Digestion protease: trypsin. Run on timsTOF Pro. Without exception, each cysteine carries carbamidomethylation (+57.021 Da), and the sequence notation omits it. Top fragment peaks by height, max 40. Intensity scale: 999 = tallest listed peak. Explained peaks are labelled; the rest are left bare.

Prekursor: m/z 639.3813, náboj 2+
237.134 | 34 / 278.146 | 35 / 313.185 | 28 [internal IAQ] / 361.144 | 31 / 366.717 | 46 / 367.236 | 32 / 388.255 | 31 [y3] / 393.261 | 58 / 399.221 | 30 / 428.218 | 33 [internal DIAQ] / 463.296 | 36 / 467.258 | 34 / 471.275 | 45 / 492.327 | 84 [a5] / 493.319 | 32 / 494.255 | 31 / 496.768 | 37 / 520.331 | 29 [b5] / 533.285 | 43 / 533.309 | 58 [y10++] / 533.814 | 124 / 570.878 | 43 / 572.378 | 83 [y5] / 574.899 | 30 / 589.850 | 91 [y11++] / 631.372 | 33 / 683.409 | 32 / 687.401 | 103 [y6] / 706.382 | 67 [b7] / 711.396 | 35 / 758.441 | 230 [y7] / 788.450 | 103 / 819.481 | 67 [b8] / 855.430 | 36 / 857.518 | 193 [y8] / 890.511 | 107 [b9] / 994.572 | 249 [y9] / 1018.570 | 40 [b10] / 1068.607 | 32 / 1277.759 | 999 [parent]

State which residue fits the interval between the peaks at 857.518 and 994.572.
Subtraction gives 137.054, which matches the residue mass of histidine (H) (137.059).

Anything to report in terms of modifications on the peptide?
No, there is none to report.

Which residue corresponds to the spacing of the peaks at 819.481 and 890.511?
The separation is 71.030, consistent with alanine (A) at residue mass 71.037.

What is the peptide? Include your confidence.
#1 VLAHVADIAQLK, probability 99%

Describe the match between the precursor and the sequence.
The calculated m/z comes out at 639.3824, for an error of -1.8 ppm.